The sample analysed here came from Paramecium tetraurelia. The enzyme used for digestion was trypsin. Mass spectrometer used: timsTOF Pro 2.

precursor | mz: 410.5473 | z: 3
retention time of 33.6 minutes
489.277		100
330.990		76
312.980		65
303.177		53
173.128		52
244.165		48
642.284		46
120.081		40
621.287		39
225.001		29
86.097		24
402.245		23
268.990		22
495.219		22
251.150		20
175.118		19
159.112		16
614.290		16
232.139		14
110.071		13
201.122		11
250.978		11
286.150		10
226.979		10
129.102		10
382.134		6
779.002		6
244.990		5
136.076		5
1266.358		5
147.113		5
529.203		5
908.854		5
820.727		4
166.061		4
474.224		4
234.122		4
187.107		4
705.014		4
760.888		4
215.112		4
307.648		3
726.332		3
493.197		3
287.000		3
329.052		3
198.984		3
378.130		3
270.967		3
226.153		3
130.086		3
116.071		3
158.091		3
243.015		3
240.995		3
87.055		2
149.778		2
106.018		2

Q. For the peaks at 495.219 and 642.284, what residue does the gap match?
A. Difference 147.065, in line with phenylalanine (F) (residue mass 147.068).

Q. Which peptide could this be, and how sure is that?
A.
  IHEDFVSVAGR | 0.99

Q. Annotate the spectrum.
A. y1 175.118 | y2 232.139 | y3 303.177 | y4 402.245 | y5 489.277 | b2 251.150 | b4 495.219 | b5 642.284 | y1-17 158.091 | y2-17 215.112 | y3-17 286.150 | a5 614.290 | VS-28 internal 159.112 | VS internal 187.107 | HED internal 382.134 | HEDF internal 529.203 | L/I immonium 86.097 | H immonium 110.071 | F immonium 120.081